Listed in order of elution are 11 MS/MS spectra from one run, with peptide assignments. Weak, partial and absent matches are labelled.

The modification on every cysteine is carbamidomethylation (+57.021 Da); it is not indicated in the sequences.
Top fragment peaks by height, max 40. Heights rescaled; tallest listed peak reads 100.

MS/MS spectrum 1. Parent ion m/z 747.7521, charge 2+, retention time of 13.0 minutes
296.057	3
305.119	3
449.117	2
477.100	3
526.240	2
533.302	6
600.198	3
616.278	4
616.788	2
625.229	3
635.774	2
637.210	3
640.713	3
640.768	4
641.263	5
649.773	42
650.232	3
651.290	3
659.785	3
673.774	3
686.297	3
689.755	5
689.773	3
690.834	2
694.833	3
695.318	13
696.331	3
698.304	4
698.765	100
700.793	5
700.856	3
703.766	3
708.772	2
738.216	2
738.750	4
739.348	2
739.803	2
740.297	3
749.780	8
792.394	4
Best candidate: [Gln->pyro-Glu]-QS[Phospho]S[Phospho]EEEEKETR
Confidence: low
What each peak is: y4 at 533.30 | b4-H3PO4 at 477.10 | precursor-H3PO4++ at 698.77 | precursor-H2O++ at 738.75

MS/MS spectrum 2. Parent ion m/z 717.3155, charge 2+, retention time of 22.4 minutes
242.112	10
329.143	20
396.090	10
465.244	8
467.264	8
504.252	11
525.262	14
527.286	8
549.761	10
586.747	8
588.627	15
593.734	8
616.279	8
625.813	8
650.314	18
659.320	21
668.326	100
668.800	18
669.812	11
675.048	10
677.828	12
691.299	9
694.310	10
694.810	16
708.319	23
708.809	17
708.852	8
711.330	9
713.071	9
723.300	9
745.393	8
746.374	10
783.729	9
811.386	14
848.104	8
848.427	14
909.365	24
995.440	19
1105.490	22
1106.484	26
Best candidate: SPGSPVGEGTGS[Phospho]PPK
Confidence: fairly high
Precursor error: -4.9 ppm
Order taken from the database: S1-G3, P5-V6, G7-E8, G9-K15
What each peak is: y7 at 723.30 | y9 at 909.37 | y11 at 1105.49 | b3 at 242.11 | b4 at 329.14 | b6 at 525.26 | b8 at 711.33 | y5-H3PO4 at 467.26 | y9-H3PO4 at 811.39 | y11-H3PO4++ at 504.25 | b12-H3PO4 at 995.44 | precursor-H3PO4++ at 668.33 | precursor-H2O++ at 708.32 | precursor-NH3++ at 708.81 | y11 M+1 at 1106.48

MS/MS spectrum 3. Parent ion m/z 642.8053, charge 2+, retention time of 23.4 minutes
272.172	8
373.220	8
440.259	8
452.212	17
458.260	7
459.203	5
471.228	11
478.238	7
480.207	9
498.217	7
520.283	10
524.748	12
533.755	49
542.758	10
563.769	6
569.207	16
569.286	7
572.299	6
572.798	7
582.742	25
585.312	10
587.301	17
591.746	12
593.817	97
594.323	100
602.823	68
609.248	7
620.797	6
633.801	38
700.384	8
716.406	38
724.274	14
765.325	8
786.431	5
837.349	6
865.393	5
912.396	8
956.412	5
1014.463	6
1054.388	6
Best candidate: ASSRS[Phospho]PVFTPR
Confidence: fairly high
Precursor error: -4.9 ppm
Order taken from the database: A1-S2, S3-S5, P6-V7, P10-R11
What each peak is: y2 at 272.17 | y3 at 373.22 | y4 at 520.28 | y6 at 716.41 | y9++ at 563.77 | b5 at 569.21 | b7 at 765.33 | b8 at 912.40 | y7-H2O at 865.39 | b5-H3PO4 at 471.23 | b9-H2O++ at 498.22 | precursor-H3PO4++ at 593.82 | precursor-H2O++ at 633.80 | precursor-H3PO4++ M+1 at 594.32

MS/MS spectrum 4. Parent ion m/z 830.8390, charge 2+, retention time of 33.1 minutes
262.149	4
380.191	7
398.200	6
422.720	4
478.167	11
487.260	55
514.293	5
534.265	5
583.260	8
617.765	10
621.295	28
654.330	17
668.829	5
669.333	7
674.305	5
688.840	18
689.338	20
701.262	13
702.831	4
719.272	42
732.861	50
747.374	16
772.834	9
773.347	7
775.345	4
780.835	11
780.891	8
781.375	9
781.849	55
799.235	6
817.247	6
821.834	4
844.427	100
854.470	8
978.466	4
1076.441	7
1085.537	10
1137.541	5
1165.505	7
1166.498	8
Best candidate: AGSIS[Phospho]PGS[Phospho]PPYPQSR
Confidence: high
Precursor error: -3.7 ppm
Order taken from the database: A1-S5, P6-S8, P10-Y11, P12-Q13, S14-R15
What each peak is: y2 at 262.15 | y4 at 487.26 | y6 at 747.37 | y7 at 844.43 | y7++ at 422.72 | y10 at 1165.51 | y10++ at 583.26 | b8 at 817.25 | y10-H3PO4++ at 534.27 | y11-H3PO4++ at 617.77 | y12-H3PO4++ at 674.31 | b5-H3PO4 at 398.20 | b5-H2O at 478.17 | b8-H3PO4 at 719.27 | b8-H2O at 799.24 | b11-H3PO4 at 1076.44 | precursor-H3PO4++ at 781.85 | precursor-H2O++ at 821.83

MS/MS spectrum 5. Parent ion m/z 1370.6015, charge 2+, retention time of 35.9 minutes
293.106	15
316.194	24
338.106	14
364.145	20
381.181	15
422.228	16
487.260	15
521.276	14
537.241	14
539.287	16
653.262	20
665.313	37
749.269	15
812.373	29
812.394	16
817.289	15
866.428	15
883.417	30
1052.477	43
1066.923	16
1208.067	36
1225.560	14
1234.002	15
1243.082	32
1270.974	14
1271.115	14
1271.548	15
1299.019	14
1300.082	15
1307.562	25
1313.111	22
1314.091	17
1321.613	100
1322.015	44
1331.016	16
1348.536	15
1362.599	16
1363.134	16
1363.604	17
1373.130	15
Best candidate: S[Phospho]ASPTIEAQGTSPAHDNIAFQDSTSK
Confidence: low
Competing matches: SAS[Phospho]PTIEAQGTSPAHDNIAFQDSTSK (very low)
The doubt is over which residue is modified.
What each peak is under the best match: y4 at 422.23 | y5 at 537.24 | y6 at 665.31 | y7 at 812.37 | y8 at 883.42 | y11 at 1225.56 | y12 at 1362.60 | y20++ at 1052.48 | y23++ at 1208.07 | b13 at 1307.56 | y24-NH3++ at 1243.08 | b6-H3PO4 at 539.29 | precursor-H3PO4++ at 1321.61 | y12 M+1 at 1363.60

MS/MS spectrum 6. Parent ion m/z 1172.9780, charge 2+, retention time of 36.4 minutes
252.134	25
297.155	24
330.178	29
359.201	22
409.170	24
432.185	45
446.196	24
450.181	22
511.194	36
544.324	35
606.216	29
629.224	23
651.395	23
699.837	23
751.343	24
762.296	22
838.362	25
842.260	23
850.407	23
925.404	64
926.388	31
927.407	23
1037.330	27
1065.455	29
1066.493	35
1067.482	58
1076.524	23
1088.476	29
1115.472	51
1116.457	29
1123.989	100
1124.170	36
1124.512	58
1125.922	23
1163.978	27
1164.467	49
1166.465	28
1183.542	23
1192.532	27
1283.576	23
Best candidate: S[Phospho]QSFNTDTTTSGISSMSSSPSR
Confidence: medium
Competing matches: SQS[Phospho]FNTDTTTSGISSMSSSPSR (very low); SQSFNTDTT[Phospho]TSGISSMSSSPSR (very low)
The doubt is over which residue is modified.
What each peak is under the best match: y3 at 359.20 | y7 at 751.34 | y8 at 838.36 | y9 at 925.40 | y13 at 1283.58 | b4-H3PO4 at 432.19 | b7-H3PO4 at 762.30 | b7-H2O at 842.26 | b10-H3PO4 at 1065.46 | precursor-H3PO4++ at 1123.99 | precursor-H2O++ at 1163.98 | precursor-NH3++ at 1164.47

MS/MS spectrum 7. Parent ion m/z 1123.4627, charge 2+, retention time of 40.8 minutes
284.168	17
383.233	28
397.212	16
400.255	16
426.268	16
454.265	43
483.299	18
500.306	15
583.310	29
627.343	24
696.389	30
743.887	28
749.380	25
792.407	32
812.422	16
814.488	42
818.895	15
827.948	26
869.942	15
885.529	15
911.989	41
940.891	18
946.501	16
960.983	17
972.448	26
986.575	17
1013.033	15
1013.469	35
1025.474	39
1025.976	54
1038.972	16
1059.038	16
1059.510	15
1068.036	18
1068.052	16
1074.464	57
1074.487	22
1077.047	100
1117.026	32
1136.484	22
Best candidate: APTLAELDS[Phospho]S[Phospho]ESEEETLHK
Confidence: low
Competing matches: APTLAELDS[Phospho]SES[Phospho]EEETLHK (very low); APTLAELDSS[Phospho]ES[Phospho]EEETLHK (very low)
The doubt is over which residue is modified.
What each peak is under the best match: y2 at 284.17 | y5 at 627.34 | y8 at 972.45 | b4 at 383.23 | b5 at 454.27 | b6 at 583.31 | b7 at 696.39 | y18-H3PO4++ at 1038.97 | a5 at 426.27 | precursor-H3PO4++ at 1074.46

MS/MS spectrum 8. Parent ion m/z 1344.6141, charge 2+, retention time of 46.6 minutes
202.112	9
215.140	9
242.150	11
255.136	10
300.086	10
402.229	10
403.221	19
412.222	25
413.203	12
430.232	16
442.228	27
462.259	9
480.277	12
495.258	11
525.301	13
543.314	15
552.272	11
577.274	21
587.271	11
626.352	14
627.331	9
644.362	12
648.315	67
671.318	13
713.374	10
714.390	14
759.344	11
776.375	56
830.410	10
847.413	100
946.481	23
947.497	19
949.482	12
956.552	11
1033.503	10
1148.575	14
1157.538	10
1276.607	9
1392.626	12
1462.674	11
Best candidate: IQTSLTSASLGS[Phospho]ADENSVAQADDSLK
Confidence: low
Competing matches: IQTSLTSAS[Phospho]LGSADENSVAQADDSLK (low); IQTSLTS[Phospho]ASLGSADENSVAQADDSLK (very low)
The doubt is over which residue is modified.
What each peak is under the best match: y4 at 462.26 | y5 at 577.27 | y6 at 648.32 | y7 at 776.38 | y8 at 847.41 | y9 at 946.48 | y10 at 1033.50 | y12 at 1276.61 | y14 at 1462.67 | b2 at 242.15 | b4 at 430.23 | b5 at 543.31 | b6 at 644.36 | y7-NH3 at 759.34 | b4-H2O at 412.22 | b4-NH3 at 413.20 | b5-H2O at 525.30 | b6-H2O at 626.35 | b6-NH3 at 627.33 | b7-H2O at 713.37 | int LT at 215.14 | int TSLT at 403.22

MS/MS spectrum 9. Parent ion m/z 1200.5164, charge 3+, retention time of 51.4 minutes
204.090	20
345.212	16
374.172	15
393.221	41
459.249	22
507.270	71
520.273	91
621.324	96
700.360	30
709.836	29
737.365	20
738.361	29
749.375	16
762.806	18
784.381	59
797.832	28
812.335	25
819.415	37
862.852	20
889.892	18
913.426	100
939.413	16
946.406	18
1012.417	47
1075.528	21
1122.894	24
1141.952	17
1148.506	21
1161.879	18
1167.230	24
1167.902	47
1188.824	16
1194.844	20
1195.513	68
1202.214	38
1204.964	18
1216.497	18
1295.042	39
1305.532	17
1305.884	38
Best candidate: AHIANPSGAS[Phospho]TECFVTDNADGTYQVEYTPFEK
Confidence: low
Competing matches: AHIANPSGAST[Phospho]ECFVTDNADGTYQVEYTPFEK (very low); AHIANPSGASTECFVTDNADGTY[Phospho]QVEYTPFEK (very low); AHIANPS[Phospho]GASTECFVTDNADGTYQVEYTPFEK (very low)
The doubt is over which residue is modified.
What each peak is under the best match: y4 at 520.27 | y5 at 621.32 | y6 at 784.38 | y7 at 913.43 | b4 at 393.22 | b5 at 507.27 | b9 at 819.42 | b12 at 1216.50 | b19++ at 1012.42 | precursor-NH3+++ at 1194.84 | int PFE at 374.17

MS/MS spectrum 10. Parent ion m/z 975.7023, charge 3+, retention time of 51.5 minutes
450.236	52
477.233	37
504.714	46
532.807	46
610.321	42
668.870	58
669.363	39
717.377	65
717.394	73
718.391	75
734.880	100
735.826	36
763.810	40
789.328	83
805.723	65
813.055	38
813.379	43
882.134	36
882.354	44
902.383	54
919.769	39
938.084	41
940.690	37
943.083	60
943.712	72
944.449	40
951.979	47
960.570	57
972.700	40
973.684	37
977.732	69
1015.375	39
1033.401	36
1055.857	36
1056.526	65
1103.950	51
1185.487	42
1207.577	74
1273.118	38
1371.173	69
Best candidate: LPEPLSWRS[Phospho]DEEDEDS[Phospho]DFGEEQR
Confidence: very low
Competing matches: LPEPLS[Phospho]WRSDEEDEDS[Phospho]DFGEEQR (very low); LPEPLS[Phospho]WRS[Phospho]DEEDEDSDFGEEQR (very low)
The doubt is over which residue is modified.
What each peak is under the best match: b14++ at 882.35

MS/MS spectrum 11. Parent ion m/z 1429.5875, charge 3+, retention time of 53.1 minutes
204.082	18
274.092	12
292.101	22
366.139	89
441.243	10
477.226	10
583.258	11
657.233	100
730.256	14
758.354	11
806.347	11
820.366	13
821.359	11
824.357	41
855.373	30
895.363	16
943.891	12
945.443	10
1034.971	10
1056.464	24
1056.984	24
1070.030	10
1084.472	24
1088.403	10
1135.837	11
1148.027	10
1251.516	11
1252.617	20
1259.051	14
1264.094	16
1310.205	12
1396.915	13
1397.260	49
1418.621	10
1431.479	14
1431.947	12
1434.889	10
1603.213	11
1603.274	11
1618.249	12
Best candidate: [Acetyl]-AGEGDQQDAAHNMGNHLPLLPAES[Phospho]EEEDEMEVEDQDSK
Confidence: low
What each peak is: y4 at 477.23 | y7 at 820.37 | y18++ at 1088.40 | b20++ at 1056.46 | precursor-H3PO4+++ at 1396.92 | precursor-H3PO4+++ M+1 at 1397.26

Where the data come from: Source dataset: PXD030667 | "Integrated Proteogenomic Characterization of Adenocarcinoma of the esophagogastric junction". Sample from Homo sapiens. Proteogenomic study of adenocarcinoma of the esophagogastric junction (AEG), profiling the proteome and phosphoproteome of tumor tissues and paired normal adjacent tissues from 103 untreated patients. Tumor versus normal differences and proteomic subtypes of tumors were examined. The proteins underwent trypsin digestion. Instrument used: autoflex.